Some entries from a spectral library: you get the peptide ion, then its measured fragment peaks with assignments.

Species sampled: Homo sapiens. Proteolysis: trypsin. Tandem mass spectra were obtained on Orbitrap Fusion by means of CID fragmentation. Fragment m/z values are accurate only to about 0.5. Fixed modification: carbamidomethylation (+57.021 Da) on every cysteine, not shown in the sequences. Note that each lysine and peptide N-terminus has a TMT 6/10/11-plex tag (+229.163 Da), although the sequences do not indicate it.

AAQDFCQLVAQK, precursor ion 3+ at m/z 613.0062
289.14	3	?
375.64	2	?
376.37	26	y1
377.34	6	y1 M+1
381.83	4	?
390.51	3	?
416.44	2	?
446.27	3	?
459.27	3	?
462.01	12	b6++
466.85	2	?
470.57	2	?
473.33	3	?
480.42	4	?
486.38	2	y2-H2O
487.43	3	?
500.25	2	b3
504.43	35	y2
505.59	9	y2 M+1
526.10	26	b7++
529.54	2	?
548.33	5	?
557.12	5	?
558.46	5	?
560.17	15	?
568.44	9	?
574.36	7	?
575.41	41	y3
576.55	16	y3 M+1
581.56	3	?
582.62	100	b8++
585.17	4	?
587.29	2	?
590.91	2	?
591.59	3	?
592.56	4	?
595.35	10	?
597.41	3	b4-H2O
598.83	5	?
601.09	5	?
602.12	5	?
604.32	12	?
631.70	32	b9++
632.50	52	?
657.34	3	?
665.73	3	?
667.64	49	b10++
674.65	25	y4
697.31	2	?
731.32	3	?
732.29	2	?
737.61	2	?
740.77	4	?
759.11	3	?
762.30	6	?
763.35	2	?
808.17	2	?
822.46	2	?
840.95	2	?
922.25	2	?
1050.18	7	?
1051.35	4	?
1163.27	2	?
1164.28	3	?
Match probability: 0.99

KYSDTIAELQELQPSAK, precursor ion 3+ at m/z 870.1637
376.30	5	y1
476.83	4	b4++
584.02	3	b6++
602.17	2	?
613.41	2	?
619.54	5	b7++
630.63	6	?
631.53	63	y4
676.56	2	?
683.97	13	b8++
740.57	16	b9++
742.24	7	?
743.21	2	?
749.23	9	?
759.34	8	y5
760.47	2	y5 M+1
776.71	2	?
777.49	2	?
790.27	2	?
804.51	17	b10++
807.61	7	?
816.94	2	?
826.43	3	?
827.47	3	?
828.94	3	y13++
834.11	2	?
835.00	3	?
837.46	6	b3
838.50	9	?
842.73	5	?
846.10	3	?
847.20	2	?
848.96	30	?
852.04	6	?
853.42	2	?
854.20	3	?
855.19	5	?
856.24	2	?
857.50	3	?
858.39	3	?
860.50	3	?
861.20	4	?
905.96	2	?
925.09	14	?
925.78	22	b12++
934.04	13	?
952.28	2	?
975.54	6	?
980.89	2	?
988.40	3	?
989.68	100	b13++
993.30	2	?
1001.30	3	?
1002.48	2	?
1024.31	3	?
1107.76	2	?
1111.12	2	?
1116.96	4	?
1129.53	3	y8
1166.32	2	?
1217.21	2	?
1226.53	2	?
1366.58	2	?
1479.79	2	b9
Match probability: 0.99

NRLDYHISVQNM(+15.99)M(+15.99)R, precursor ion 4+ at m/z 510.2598
315.40	4	?
343.60	6	?
347.15	4	?
348.03	3	?
356.28	5	?
364.91	16	b4++
367.83	3	?
371.97	3	?
381.39	8	b7+++
404.49	32	?
405.85	8	?
410.49	47	b8+++
428.10	11	?
433.99	6	?
436.70	3	?
437.44	30	?
440.69	3	?
443.47	11	b9+++
446.03	15	?
449.35	16	y7++
456.96	85	?
469.17	4	y3
470.60	3	?
473.96	6	?
476.86	9	?
478.41	8	?
479.95	7	?
481.51	4	?
483.45	8	?
484.25	5	?
486.14	49	b10+++
488.21	5	?
489.07	16	?
490.22	48	?
491.63	4	?
492.39	3	?
494.49	100	?
495.52	3	?
496.19	3	?
498.80	7	?
501.49	38	?
504.58	8	?
515.10	27	b6++
519.22	4	?
524.25	6	?
557.64	3	?
571.59	27	b7++
573.39	4	?
583.21	19	y4
584.28	6	y4 M+1
605.86	14	b8-H2O++
606.62	8	?
615.14	28	b8++
647.45	6	?
655.51	11	b9-H2O++ or y10++
656.41	3	?
664.67	17	b9++
677.63	5	?
694.27	5	?
711.15	16	y5
712.22	6	y5 M+1
728.65	7	?
810.17	6	?
897.12	4	?
Match probability: 0.99

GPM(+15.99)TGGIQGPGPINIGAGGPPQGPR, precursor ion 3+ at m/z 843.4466
376.41	6	?
505.45	6	?
523.14	8	?
550.79	10	?
561.16	4	?
587.40	5	?
590.82	5	?
591.79	5	?
600.08	4	?
612.51	4	?
613.71	6	?
614.57	4	?
651.49	35	y6
652.75	8	?
666.24	9	y14++
669.99	4	?
691.17	5	?
696.16	4	?
705.57	11	?
708.38	12	y7
709.45	4	y7 M+1
726.66	6	?
735.17	20	?
743.26	30	y16++
746.30	4	b6
765.41	19	y8
766.51	7	y8 M+1
771.91	40	y17++
808.25	6	?
809.51	5	?
811.46	4	?
816.54	13	?
818.91	100	b15++
822.34	9	?
825.45	5	?
826.54	4	?
827.38	4	?
831.87	7	?
836.69	4	?
859.33	11	b7
860.40	5	b7 M+1
882.59	7	b17++
893.32	30	y10
894.36	15	y10 M+1
902.64	4	?
911.17	5	?
913.27	4	?
931.03	11	?
939.76	19	b19++
987.30	29	b8
988.32	13	b8 M+1
989.45	4	?
1006.34	5	y11
1007.75	5	?
1044.27	20	b9
1045.30	15	b9 M+1
1046.45	8	?
1060.24	4	?
1101.07	4	?
1120.30	9	y12 or b23-H2O++
1121.27	6	?
1198.34	6	b11
1408.72	4	b13
1409.67	5	b13 M+1
Match probability: 0.99